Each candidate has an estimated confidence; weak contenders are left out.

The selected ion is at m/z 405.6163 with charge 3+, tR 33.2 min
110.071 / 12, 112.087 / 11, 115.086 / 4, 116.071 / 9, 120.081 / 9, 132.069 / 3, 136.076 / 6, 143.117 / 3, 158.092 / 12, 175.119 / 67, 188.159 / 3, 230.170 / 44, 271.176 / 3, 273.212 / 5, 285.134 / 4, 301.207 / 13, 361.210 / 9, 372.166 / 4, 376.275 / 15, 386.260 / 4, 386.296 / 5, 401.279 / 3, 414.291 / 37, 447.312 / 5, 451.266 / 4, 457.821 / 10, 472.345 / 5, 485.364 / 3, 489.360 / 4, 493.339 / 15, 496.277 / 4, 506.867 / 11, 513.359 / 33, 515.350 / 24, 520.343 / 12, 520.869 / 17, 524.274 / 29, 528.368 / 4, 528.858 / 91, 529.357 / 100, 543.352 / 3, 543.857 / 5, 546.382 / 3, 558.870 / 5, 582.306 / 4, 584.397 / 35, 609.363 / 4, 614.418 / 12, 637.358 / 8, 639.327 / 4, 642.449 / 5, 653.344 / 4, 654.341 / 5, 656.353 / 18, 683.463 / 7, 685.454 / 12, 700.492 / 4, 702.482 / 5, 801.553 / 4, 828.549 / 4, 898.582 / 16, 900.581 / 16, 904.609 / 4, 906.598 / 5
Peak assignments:
175.119,y1
230.170,tag ion
414.291,b2
584.397,b4
513.359,b3
515.350,y2-NH3
520.869,b6^2+
301.207,b1
614.418,y3-NH3
158.092,y1-NH3
685.454,y4-NH3
112.087,imm R-NH3
457.821,y6^2+
683.463,b5
702.482,y4
386.296,a2
273.212,a1
801.553,y5
528.368,internal AVK[TMT6plex]
401.279,y5^2+
485.364,a3
Candidate sequences: {"[TMT6plex]-ALVAVK[TMT6plex]R": "confident"}
Modifications: a TMT 6/10/11-plex tag on the N-terminus and a TMT 6/10/11-plex tag on K6 | Elemental formula: C50[13C]8H105N13[15N]2O12 | Calculated monoisotopic mass: 1213.8276 Da | Precursor mass error: -0.5 ppm | Intensity explained: 43% | Bond coverage: 6 of 6 | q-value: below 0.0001 | Order not shown by the fragments: none

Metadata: Sample: Mus musculus. Tissue-resolved proteome and N-glycoproteome atlas of adult male and female C57BL/6N mice across many tissues. Each tissue was analysed as a TMT 11-plex set of five males and five females plus a pooled reference. Sample conditions: strain: C57BL/6N; sex: male and female mixed in TMT set. The proteins were cleaved with trypsin. Spectra were recorded on Orbitrap Exploris 240 using HCD fragmentation.